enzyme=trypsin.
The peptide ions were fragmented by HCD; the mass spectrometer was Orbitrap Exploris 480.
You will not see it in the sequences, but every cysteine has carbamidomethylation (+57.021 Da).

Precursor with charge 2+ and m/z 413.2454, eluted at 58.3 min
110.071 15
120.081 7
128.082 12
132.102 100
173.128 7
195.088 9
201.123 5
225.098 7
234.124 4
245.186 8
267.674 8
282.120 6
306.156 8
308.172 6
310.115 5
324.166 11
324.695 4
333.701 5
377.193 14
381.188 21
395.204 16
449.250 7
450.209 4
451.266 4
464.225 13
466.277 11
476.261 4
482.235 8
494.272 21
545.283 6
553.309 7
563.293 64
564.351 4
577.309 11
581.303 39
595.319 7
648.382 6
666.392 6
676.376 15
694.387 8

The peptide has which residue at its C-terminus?
L/I = leucine or isoleucine.

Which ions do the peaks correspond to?
132.102: y1 +L | 245.186: y2 +L | 324.166: b3 +VSH | 381.188: b4 +G | 494.272: b5 +L | 581.303: b6 +S | 694.387: b7 +L | 306.156: b3-H2O | 476.261: b5-H2O | 563.293: b6-H2O | 676.376: b7-H2O | 466.277: a5 | 553.309: a6 | 666.392: a7 | 173.128: int. LS-CO | 195.088: int. HG | 201.123: int. LS | 225.098: int. SH | 282.120: int. SHG | 308.172: int. HGL | 395.204: int. SHGL | 110.071: immonium H

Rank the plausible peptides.
VSHGLSLL (prob. 99%)